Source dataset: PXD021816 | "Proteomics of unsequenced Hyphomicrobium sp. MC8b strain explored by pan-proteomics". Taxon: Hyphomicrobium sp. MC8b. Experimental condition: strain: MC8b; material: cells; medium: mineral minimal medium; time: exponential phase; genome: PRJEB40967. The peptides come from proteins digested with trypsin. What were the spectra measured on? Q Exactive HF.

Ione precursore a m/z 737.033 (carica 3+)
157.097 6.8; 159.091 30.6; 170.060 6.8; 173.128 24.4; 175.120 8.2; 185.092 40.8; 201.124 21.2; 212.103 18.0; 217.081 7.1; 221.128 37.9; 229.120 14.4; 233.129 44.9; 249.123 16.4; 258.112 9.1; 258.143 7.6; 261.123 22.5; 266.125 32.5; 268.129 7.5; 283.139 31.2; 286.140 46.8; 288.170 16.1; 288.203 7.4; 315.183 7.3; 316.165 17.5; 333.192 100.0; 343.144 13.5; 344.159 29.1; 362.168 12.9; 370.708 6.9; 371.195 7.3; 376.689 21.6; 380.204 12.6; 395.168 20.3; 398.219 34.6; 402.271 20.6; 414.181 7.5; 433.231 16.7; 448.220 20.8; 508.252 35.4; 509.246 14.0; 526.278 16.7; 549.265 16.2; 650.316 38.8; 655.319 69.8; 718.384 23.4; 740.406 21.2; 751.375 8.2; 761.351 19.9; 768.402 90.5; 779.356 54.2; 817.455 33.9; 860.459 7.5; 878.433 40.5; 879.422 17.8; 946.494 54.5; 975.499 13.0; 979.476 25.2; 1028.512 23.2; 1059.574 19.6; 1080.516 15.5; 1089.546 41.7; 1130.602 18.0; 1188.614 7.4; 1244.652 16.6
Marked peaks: 159.091 -> imm. W | 173.128 -> internal TV-CO | 201.124 -> internal TV | 217.081 -> internal TD | 229.120 -> internal VE | 233.129 -> internal PY-CO | 261.123 -> internal PY | 266.125 -> internal HQ | 315.183 -> y(2)-H2O | 316.165 -> y(2)-NH3 | 333.192 -> y(2) | 344.159 -> internal PYT-H2O | 362.168 -> internal PYT | 371.195 -> internal QEL | 380.204 -> b(3)-H2O | 395.168 -> internal HQE | 398.219 -> b(3) | 433.231 -> b(7)^2+ | 448.220 -> y(3) | 508.252 -> internal LHQE | 509.246 -> b(4)-NH3 | 526.278 -> b(4) | 549.265 -> y(4) | 650.316 -> y(5) | 655.319 -> b(5) | 740.406 -> a(6) | 751.375 -> b(6)-NH3 | 761.351 -> y(6)-H2O | 768.402 -> b(6) | 779.356 -> y(6) | 878.433 -> y(7) | 979.476 -> y(8) | 1028.512 -> b(8) | 1080.516 -> y(9)
First choice: FLHQELPYTTTVETTDWK (99%)
Matched intensity: 62%
Cleavages seen: 14 of 17
Protein match: GTPase Era (era, A0A1I7N239)
Location: 215-232
Stretches of unproven order: F1-H3, W17-K18